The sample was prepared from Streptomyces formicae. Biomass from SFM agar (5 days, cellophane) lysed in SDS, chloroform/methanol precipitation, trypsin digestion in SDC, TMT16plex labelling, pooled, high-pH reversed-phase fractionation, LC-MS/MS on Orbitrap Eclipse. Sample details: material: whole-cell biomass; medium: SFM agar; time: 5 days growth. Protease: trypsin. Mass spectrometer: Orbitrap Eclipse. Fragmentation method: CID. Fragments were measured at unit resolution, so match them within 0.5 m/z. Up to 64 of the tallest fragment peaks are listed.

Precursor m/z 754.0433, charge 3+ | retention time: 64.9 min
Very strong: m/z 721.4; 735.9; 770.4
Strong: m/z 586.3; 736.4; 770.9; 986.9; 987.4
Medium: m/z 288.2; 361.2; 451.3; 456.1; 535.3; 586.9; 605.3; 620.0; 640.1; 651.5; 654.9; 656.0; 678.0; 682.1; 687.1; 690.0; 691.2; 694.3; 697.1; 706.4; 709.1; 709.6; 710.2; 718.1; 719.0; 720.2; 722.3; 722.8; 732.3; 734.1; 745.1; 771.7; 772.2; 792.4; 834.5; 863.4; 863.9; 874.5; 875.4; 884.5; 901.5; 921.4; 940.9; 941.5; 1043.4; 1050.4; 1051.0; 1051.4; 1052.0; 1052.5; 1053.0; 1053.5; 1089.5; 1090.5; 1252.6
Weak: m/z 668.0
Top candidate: [+304.2071]-DDADAPAEPPRDFAAELR 0.99
Mods: a TMTpro tag on the N-terminus
Theoretical neutral mass: 2259.1092 Da
Precursor error: -0.5 ppm
Intensity explained: 37%
Backbone bonds with an ion: 8 of 17
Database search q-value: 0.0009
Protein match: Uncharacterized protein (KY5_3742c, A0A291QAD4)
Order taken from the database: A3-D4, P6-E8, P9-D12, F13-E16
Assignments: 288.2: y2 | 535.3: b2 | 586.3: y10++ | 706.4: y6 | 721.4: b4 | 722.3: b4 iso1 | 770.4: y14++ | 792.4: b5 | 863.4: y16++ | 921.4: y17++ | 986.9: b16++ | 1043.4: b17++ | 1089.5: b8 | 1090.5: b8 iso1